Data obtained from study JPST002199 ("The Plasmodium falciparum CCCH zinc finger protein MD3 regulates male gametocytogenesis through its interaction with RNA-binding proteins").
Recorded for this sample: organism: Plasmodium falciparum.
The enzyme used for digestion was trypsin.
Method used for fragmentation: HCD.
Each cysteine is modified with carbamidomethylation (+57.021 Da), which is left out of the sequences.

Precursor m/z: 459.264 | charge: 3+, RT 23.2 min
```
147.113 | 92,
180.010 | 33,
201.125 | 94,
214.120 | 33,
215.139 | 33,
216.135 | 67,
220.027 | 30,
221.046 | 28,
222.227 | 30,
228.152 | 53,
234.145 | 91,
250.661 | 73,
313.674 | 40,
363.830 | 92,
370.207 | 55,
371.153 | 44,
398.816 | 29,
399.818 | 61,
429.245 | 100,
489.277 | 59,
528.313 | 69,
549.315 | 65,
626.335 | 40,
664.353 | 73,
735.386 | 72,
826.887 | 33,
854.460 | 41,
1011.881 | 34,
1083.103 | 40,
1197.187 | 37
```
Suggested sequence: SKNVVLADTTISK
Match probability: 0.99
Also possible: none
Monoisotopic mass: 1374.7718 Da
Explained intensity: 34%
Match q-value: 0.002
Ions assigned: y1 = 147.113; b2 = 216.135; y2 = 234.145; b4 = 429.245; b5 = 528.313; y6 = 664.353; y7 = 735.386